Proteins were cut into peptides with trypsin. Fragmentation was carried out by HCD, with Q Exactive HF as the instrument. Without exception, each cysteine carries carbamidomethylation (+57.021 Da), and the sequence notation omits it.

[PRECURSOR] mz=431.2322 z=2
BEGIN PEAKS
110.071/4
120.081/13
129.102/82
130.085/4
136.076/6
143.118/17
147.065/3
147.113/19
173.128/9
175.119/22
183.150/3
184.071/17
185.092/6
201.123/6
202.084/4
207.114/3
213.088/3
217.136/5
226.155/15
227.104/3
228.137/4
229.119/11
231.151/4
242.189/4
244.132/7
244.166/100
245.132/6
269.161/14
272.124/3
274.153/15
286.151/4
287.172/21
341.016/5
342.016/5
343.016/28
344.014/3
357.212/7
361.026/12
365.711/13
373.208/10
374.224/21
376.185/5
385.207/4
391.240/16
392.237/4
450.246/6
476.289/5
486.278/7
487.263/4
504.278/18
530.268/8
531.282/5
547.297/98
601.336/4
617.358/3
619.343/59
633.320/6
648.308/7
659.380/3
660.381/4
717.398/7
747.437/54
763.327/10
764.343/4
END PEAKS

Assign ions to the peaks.
mz,ion
175.119,y1
450.246,y3
547.297,y4
274.153,y4++
660.381,y5
717.398,y6
202.084,b3
286.151,y2-NH3
530.268,y4-NH3
184.071,b3-H2O
120.081,immonium F

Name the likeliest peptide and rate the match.
GSGIPFQR
Estimated probability: 0.99
Also possible: -

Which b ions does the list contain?
b3.